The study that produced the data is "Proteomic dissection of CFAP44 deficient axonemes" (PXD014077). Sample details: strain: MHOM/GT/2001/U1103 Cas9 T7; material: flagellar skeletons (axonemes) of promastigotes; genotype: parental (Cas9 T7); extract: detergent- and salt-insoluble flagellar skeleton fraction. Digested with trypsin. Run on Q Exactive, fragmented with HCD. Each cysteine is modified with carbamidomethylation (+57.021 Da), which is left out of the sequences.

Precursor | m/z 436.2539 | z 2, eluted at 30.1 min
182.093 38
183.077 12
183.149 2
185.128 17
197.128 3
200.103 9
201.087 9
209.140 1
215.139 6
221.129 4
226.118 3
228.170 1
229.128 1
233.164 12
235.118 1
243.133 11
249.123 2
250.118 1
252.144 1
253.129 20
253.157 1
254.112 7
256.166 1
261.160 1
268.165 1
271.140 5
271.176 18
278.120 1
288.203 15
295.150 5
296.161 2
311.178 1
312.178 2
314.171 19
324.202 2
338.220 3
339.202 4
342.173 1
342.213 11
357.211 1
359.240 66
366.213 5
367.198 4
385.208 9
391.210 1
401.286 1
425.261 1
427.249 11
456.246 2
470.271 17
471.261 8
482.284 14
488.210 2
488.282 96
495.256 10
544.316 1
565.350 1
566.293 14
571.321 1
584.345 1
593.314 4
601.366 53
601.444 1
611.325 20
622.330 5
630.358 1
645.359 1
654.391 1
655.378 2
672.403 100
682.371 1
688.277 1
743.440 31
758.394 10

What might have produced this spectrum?
QAALEAIR - 0.99

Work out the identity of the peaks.
b2-H2O 182.093; b2-NH3 183.077; int. AL 185.128; b2 200.103; int. EA 201.087; int. LE-CO 215.139; int. LE 243.133; b3-H2O 253.129; b3-NH3 254.112; int. AAL 256.166; b3 271.140; y2-NH3 271.176; y2 288.203; int. ALE-H2O 296.161; int. ALE 314.171; y3-NH3 342.213; y3 359.240; b4-H2O 366.213; b4-NH3 367.198; int. AALE 385.208; p-H2O^2+ 427.249; y4-H2O 470.271; y4 488.282; b5-H2O 495.256; b6-H2O 566.293; y5-NH3 584.345; y5 601.366; y6-H2O 654.391; y6-NH3 655.378; y6 672.403; y7 743.440
Another precursor seems to contribute: LFEGIHR, charge 2, m/z 436.24; its peaks: b2 261.160; y2 312.178; y3 425.261; y4 482.284; y5 611.325; y6 758.394